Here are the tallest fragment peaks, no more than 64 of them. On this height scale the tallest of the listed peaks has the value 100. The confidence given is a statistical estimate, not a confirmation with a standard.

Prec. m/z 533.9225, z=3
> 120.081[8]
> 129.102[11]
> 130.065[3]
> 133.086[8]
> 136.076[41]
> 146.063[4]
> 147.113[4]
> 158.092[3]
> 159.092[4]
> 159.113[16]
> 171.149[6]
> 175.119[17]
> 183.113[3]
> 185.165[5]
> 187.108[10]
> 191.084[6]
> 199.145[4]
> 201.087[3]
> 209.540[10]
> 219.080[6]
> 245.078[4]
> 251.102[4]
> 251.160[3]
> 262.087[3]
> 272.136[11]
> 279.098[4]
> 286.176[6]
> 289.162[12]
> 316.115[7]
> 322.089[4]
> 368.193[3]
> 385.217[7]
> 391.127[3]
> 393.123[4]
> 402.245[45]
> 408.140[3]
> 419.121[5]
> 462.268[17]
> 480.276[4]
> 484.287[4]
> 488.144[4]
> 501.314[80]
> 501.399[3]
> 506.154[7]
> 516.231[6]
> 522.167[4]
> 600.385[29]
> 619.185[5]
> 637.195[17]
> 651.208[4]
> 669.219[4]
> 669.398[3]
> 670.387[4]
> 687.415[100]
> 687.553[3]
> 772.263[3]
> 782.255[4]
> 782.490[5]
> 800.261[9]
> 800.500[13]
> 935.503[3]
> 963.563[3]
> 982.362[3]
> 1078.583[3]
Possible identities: {"MSCAEDYLSVVLNR": "99%"}
Modified residues: none | Formula: C67H110N18O23S2 | Theoretical neutral mass: 1598.7433 Da | Precursor error: +1.5 ppm | Bond coverage: 12 of 13 | Residues the ladder does not order: M1-S2
Peak assignments:
| m/z | ion |
|---|---|
| 687.42 | y6 |
| 501.31 | y4 |
| 402.25 | y3 |
| 136.08 | imm(Y) |
| 600.39 | y5 |
| 175.12 | y1 |
| 637.20 | b6 |
| 159.11 | int(SV-CO) |
| 800.50 | y7 |
| 289.16 | y2 |
| 272.14 | y2-NH3 |
| 187.11 | int(SV) |
| 800.26 | b7 |
| 316.12 | int(AED) |
| 385.22 | y3-NH3 |
| 191.08 | a2 |
| 219.08 | b2 |
| 171.15 | int(VV-CO) |
| 286.18 | int(SVV) |
| 419.12 | int(CAED) |
| 782.49 | y7-H2O |
| 619.19 | b6-H2O |
| 245.08 | int(ED) |
| 279.10 | int(DY) |
| 670.39 | y6-NH3 |
| 393.12 | b4 |
| 522.17 | b5 |
| 484.29 | y4-NH3 |
| 199.15 | int(VV) |
| 322.09 | b3 |
| 782.26 | b7-H2O |
| 251.10 | int(DY-CO) |
| 772.26 | a7 |
| 669.40 | y6-H2O |
| 158.09 | y1-NH3 |
| 963.56 | y8 |
| 1078.58 | y9 |
| 262.09 | int(SCA) |
| 982.36 | b9-H2O |
| 391.13 | int(SCAE) |
| 201.09 | int(AE) |
| 408.14 | int(EDY) |
| 251.16 | y4^2 |

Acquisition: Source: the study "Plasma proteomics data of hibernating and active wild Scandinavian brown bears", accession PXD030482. The sample was obtained from Ursus arctos arctos. The sample was digested using trypsin. The instrument was Q Exactive HF, and the fragmentation method was HCD.